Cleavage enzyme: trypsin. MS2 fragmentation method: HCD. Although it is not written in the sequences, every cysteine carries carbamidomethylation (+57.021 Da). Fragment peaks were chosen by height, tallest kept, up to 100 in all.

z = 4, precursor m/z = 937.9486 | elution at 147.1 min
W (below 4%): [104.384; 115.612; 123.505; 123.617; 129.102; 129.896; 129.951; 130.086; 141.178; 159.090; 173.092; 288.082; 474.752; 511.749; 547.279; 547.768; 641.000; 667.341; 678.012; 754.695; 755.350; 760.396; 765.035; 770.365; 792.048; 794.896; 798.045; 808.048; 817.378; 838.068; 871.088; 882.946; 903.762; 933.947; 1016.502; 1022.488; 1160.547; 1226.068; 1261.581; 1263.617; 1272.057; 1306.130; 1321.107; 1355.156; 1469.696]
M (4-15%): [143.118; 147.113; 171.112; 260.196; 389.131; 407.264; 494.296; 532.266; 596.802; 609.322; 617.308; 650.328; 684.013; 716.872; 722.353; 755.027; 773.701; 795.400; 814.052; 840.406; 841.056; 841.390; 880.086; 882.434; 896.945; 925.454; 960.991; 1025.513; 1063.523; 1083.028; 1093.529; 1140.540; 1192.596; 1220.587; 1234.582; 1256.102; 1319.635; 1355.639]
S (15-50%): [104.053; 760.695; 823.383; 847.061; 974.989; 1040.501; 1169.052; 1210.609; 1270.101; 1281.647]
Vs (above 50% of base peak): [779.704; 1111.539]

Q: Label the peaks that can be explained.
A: y1 at 147.113, y2 at 260.196, y3 at 407.264, y4 at 494.296, y5 at 609.322, y6 at 795.400, y7 at 882.434, y9 at 1040.501, y10 at 1111.539, y11 at 1210.609, y12 at 1281.647, y14 at 1469.696, y31³⁺ at 1093.529, b10²⁺ at 474.752, b11 at 1063.523, b11²⁺ at 532.266, b13²⁺ at 667.341, b14²⁺ at 716.872, b16²⁺ at 840.406, b17²⁺ at 896.945, b18²⁺ at 925.454, b18³⁺ at 617.308, b19²⁺ at 974.989, b19³⁺ at 650.328, b20²⁺ at 1025.513, b20³⁺ at 684.013, b21²⁺ at 1083.028, b21³⁺ at 722.353, b22²⁺ at 1140.540, b22³⁺ at 760.695, b23²⁺ at 1169.052, b23³⁺ at 779.704, b24²⁺ at 1234.582, b24³⁺ at 823.383, b25²⁺ at 1270.101, b25³⁺ at 847.061, b26²⁺ at 1319.635, b26³⁺ at 880.086, b27³⁺ at 903.762, y1-H2O at 129.102, y1-NH3 at 130.086, y9-H2O at 1022.488, y9-H2O²⁺ at 511.749, y11-H2O at 1192.596, y11-H2O²⁺ at 596.802, b12-NH3 at 1160.547, b20-H2O²⁺ at 1016.502, b24-NH3²⁺ at 1226.068, b25-NH3²⁺ at 1261.581, internal LG-CO at 143.118, internal LG at 171.112, internal AT at 173.092, internal DDG at 288.082, internal TDDG at 389.131, Imm-M at 104.053, Imm-W at 159.090

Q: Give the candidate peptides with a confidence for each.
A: ADRAGVLAGHDNRVSCLGVTDDGMAVATGSWDSFLK 99%